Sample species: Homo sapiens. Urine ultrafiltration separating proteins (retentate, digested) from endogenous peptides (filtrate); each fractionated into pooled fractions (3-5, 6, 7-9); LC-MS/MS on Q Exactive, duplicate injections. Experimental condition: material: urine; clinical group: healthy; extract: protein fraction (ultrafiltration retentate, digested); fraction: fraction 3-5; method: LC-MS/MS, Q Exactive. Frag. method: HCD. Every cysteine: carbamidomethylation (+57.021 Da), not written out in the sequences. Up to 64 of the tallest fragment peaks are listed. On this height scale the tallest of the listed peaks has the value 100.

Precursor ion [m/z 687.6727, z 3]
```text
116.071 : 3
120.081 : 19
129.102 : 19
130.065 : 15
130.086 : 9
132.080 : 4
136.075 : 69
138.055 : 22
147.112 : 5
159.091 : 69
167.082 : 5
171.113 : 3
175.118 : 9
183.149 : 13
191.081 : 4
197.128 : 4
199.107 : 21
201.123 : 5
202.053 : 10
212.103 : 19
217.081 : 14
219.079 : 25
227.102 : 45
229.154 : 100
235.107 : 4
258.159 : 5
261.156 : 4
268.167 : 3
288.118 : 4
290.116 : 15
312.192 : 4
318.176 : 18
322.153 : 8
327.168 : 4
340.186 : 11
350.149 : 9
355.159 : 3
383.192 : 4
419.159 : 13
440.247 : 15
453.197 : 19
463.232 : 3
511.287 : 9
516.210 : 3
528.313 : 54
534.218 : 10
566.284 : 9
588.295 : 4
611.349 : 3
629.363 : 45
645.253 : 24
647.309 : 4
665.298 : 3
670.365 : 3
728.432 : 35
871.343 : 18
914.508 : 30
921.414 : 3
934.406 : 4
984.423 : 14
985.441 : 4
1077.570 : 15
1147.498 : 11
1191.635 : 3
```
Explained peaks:
147.112 → y1 +K
261.156 → y2 +N
318.176 → y3 +G
528.313 → y5 +PI
629.363 → y6 +T
728.432 → y7 +V
914.508 → y8 +W
1077.570 → y9 +Y
219.079 → b2 +AM[Oxidation]
290.116 → b3 +A
419.159 → b4 +E
516.210 → b5 +P
645.253 → b6 +E
871.343 → b8 +PE
984.423 → b9 +I
1147.498 → b10 +Y
129.102 → y1-18
130.086 → y1-17
511.287 → y5-17
611.349 → y6-18
355.159 → b4-64
191.081 → a2
171.113 → int IG
199.107 → int TP
201.123 → int VT
227.102 → int EP
268.167 → int PIG
312.192 → int TPI
322.153 → int YW-28
340.186 → int PEI
350.149 → int YW
453.197 → int EPEP
463.232 → int IYW
566.284 → int PEPEI
136.075 → Imm-Y
159.091 → Imm-W
Suggested sequence: AM[Oxidation]AEPEPEIYWVTPIGNK
Match confidence: 99%
Chemical formula: C94H141N21O29S
Mass error: +1.8 ppm
Matched intensity: 68%
Bond coverage: 14 of 17
Protein: Leucine-rich repeat neuronal protein 1 (LRRN1, Q6UXK5)
Position in protein: 449-466
Organism: Homo sapiens
Measured neutral mass: 2059.996 Da
Order taken from the database: A1-M2, P7-E8, P14-I15